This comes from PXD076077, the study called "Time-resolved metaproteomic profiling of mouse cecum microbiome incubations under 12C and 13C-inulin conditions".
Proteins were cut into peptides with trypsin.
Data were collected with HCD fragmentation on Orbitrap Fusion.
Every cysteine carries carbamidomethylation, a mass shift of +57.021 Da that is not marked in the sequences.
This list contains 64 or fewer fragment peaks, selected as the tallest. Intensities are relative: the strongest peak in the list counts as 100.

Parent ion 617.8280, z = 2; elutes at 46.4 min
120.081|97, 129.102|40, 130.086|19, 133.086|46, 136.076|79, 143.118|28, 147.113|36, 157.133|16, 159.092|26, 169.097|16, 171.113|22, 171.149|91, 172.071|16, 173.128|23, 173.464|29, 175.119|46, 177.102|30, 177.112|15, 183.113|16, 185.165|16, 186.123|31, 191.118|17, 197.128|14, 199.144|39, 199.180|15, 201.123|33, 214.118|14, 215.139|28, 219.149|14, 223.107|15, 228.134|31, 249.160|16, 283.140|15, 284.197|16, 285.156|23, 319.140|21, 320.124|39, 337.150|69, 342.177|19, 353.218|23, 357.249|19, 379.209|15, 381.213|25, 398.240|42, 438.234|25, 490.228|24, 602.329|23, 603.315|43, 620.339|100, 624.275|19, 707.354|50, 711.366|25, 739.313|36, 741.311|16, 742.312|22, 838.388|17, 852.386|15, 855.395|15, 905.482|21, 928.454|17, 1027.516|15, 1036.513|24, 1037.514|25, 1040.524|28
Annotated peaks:
y1 +K: 147.113
y6: 707.354
y9 +DTL: 1036.513
b2 +VV: 199.144
y1-H2O: 129.102
y1-NH3: 130.086
a2: 171.149
F immonium: 120.081
y9 iso1: 1037.514
Likeliest peptide: VVDTLPNAMFK
Estimated probability: 90%
Elemental formula: C56H91N13O16S
Theoretical neutral mass: 1233.6427 Da
Mass error: -1.1 ppm
Share of listed intensity explained: 23%
Bonds covered: 3 of 10
Order taken from the database: D3-L5, P6-F10